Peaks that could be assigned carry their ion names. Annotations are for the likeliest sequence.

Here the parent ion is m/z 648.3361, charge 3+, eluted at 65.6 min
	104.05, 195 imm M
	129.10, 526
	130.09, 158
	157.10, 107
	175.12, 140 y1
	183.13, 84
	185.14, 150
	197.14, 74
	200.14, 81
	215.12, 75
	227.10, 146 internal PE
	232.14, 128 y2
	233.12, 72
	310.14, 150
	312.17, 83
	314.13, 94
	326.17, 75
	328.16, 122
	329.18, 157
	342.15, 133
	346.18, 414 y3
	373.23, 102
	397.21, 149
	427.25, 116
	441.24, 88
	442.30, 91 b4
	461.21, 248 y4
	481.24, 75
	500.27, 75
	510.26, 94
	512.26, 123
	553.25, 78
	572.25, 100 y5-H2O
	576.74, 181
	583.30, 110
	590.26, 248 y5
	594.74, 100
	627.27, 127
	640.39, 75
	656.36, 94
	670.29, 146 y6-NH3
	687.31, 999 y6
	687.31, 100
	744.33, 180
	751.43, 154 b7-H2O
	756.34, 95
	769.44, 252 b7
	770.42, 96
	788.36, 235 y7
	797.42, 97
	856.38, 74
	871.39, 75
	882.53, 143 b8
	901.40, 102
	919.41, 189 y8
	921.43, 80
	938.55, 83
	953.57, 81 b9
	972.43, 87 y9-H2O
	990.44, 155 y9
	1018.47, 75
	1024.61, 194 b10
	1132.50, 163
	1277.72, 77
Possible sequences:
1. IKLSPETLAAMTPEDNGR	0.98
Elemental formula: C82H139N23O29S | Share of listed intensity explained: 46% | Backbone bonds with an ion: 12 of 17 | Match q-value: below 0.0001 | Protein match: Trehalose import ATP-binding protein SugC (Cgl2463, Q8NMV1) | Residues: 260-277 | Protein's organism: Corynebacterium glutamicum | Precursor neutral mass: 1941.986 Da

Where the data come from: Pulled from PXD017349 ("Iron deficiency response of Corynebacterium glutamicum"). Sample organism: Corynebacterium glutamicum ATCC 13032. Sample conditions: strain: ATCC 13032; genotype: wild type; material: cells; medium: glucose minimal medium; time: late exponential phase; treatment: regular iron; dose: 36 µM iron. The enzyme used for digestion was trypsin. The measurements were made on TripleTOF 6600.